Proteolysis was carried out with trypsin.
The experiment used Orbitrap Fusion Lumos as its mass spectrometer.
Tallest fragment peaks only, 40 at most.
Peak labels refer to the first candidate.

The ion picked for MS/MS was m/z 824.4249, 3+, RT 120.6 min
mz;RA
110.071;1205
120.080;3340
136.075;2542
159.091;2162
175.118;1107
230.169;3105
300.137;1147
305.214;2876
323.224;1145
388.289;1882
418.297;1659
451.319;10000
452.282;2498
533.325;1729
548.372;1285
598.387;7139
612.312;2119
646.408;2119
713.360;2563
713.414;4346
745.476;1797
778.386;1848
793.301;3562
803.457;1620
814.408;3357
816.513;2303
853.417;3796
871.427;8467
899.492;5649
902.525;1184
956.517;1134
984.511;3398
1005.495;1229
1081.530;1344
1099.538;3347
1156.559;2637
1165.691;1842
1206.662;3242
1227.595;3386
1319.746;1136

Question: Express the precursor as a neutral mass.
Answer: Neutral mass: 2470.253 Da; formula: (m/z − 1.00728) × 3.

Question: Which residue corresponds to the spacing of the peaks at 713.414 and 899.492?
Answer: Taking the difference yields 186.078, in agreement with tryptophan (W), residue mass 186.079.

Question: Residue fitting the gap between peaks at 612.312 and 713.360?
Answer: Taking the difference yields 101.048, in agreement with threonine (T), residue mass 101.048.

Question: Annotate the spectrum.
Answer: 120.080 (F immonium) | 159.091 (W immonium) | 305.214 (whole tag) | 451.319 (y1) | 452.282 (b1) | 598.387 (y2) | 612.312 (b2) | 713.360 (b3) | 713.414 (y3) | 814.408 (b4) | 853.417 (b5-H2O) | 871.427 (b5) | 899.492 (y4) | 956.517 (a6) | 984.511 (b6) | 1081.530 (b7-H2O) | 1099.538 (b7) | 1156.559 (b8) | 1227.595 (b9)

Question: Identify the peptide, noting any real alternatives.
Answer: (tmtpro)-FC(cam)TTGIDGAMTIWDFK(tmtpro), probability 99%

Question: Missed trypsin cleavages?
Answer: None were missed.

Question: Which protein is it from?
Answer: Actin-related protein 2/3 complex subunit 1A (Arpc1a, Q9R0Q6), residues 343 to 358.

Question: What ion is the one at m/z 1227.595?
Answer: The annotation at m/z 1227.595 is b9, which stands for the first 9 residues (FCTTGIDGA), charge 1+.